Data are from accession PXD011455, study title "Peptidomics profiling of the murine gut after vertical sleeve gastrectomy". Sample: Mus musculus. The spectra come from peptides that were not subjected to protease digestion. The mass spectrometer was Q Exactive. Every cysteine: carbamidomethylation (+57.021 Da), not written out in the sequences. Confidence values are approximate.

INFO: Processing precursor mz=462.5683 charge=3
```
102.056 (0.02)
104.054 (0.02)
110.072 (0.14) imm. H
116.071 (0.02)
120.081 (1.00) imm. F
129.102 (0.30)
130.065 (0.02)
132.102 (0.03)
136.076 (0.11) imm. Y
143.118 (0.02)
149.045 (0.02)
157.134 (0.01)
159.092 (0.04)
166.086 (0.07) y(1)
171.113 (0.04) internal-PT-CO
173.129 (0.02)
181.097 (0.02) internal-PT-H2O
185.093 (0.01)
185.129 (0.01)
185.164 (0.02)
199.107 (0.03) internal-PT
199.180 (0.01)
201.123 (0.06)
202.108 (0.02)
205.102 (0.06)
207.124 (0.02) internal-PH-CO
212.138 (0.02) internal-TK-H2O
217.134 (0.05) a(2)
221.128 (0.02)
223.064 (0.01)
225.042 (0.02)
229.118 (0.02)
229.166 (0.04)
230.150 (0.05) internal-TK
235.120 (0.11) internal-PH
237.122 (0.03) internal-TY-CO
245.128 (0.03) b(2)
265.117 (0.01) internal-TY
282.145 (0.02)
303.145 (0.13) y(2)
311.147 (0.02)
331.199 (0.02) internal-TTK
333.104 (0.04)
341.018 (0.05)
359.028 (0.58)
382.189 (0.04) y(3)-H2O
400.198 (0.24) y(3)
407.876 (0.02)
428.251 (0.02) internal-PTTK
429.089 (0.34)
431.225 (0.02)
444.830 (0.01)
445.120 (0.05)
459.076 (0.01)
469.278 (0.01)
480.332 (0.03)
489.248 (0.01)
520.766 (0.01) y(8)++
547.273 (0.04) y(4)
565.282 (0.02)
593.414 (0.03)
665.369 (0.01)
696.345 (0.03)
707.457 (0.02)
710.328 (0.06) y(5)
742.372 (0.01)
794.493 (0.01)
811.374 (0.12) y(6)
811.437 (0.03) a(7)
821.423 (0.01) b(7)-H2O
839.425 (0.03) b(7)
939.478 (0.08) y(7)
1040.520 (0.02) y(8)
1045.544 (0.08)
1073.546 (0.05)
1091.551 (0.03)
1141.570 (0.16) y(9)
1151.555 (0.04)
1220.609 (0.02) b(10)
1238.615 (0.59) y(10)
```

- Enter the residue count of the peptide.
  Residue count: 11.

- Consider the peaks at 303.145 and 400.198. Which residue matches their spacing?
  Gap of 97.053 observed, consistent with residue mass 97.053 for proline (P).

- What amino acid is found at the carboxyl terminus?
  F, that is, phenylalanine.

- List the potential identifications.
  1) FPTTKTYFPHF: 99%

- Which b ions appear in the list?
  b2, b7 and b10.

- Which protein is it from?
  Hemoglobin subunit alpha (Hba, P01942), residues 37 to 47; it is shared, with other genes numbering 8.